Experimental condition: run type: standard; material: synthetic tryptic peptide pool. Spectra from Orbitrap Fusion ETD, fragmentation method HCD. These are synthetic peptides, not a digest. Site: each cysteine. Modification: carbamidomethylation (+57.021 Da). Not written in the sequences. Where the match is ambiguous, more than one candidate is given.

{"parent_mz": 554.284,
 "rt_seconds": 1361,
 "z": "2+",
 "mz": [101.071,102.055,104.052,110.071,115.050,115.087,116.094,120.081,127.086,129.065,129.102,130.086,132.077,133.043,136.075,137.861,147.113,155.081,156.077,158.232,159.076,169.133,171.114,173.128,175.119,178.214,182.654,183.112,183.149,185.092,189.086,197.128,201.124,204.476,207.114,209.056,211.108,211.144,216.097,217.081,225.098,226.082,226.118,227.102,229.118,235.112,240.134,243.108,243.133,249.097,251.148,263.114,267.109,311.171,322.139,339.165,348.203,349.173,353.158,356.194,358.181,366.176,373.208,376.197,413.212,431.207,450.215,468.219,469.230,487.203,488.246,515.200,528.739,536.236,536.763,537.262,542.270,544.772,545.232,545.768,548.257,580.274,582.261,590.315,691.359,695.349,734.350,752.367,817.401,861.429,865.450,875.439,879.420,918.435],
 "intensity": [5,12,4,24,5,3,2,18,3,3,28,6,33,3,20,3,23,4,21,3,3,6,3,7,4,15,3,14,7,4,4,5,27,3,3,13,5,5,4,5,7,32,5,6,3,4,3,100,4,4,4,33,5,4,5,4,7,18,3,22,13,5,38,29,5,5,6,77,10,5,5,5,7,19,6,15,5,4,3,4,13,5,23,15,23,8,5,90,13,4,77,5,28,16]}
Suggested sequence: NQLGLNPQSH (0.99)
Formula: C46H74N16O16; Calculated monoisotopic mass: 1106.5469 Da; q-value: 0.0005; Stretches of unproven order: N1-Q2, P7-Q8
Peak identities: {"101.071": "imm(Q)", "110.071": "imm(H)", "156.077": "y1", "171.114": "int LG", "216.097": "int QS", "225.098": "b2-H2O", "226.082": "b2-NH3", "226.118": "int PQ", "243.108": "b2", "339.165": "b3-NH3", "353.158": "y3-H2O", "356.194": "b3", "413.212": "b4", "450.215": "y4-H2O", "468.219": "y4", "469.230": "y4 isotope", "545.768": "p-NH3^2", "582.261": "y5", "695.349": "y6", "734.350": "y7-H2O", "752.367": "y7", "865.450": "b8"}